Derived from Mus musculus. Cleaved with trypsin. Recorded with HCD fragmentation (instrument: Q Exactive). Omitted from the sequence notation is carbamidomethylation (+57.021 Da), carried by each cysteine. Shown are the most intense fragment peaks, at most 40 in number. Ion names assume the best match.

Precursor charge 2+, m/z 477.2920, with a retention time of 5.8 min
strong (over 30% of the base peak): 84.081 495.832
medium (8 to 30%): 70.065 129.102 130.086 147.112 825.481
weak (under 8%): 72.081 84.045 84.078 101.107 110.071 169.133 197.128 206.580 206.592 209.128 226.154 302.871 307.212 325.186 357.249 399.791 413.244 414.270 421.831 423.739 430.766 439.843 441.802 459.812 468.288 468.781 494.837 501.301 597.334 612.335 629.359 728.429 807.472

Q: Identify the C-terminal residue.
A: K, that is, lysine.

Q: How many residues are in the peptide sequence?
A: Residues: 9.

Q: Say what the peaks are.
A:
70.07  Imm-P
72.08  Imm-V
84.05  Imm-Q-NH3
84.08  Imm-K-NH3
101.11  a1
129.10  y1-H2O
130.09  y1-NH3
147.11  y1
209.13  b2-NH3
226.15  b2
307.21  b3-H2O
325.19  int PVQ
357.25  y3
413.24  y8++
414.27  y4
468.29  parent-H2O++
468.78  parent-NH3++
501.30  y5
597.33  b6
612.34  y6-NH3
629.36  y6
728.43  y7
807.47  b8
825.48  y8

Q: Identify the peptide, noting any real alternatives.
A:
1) KPVQSGPLK, 99%

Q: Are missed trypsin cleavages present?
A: No.

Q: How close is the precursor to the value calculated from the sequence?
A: A theoretical m/z of 477.2926 puts the error at -1.2 ppm.

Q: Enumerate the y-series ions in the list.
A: y1, y3, y4, y5, y6, y7 and y8.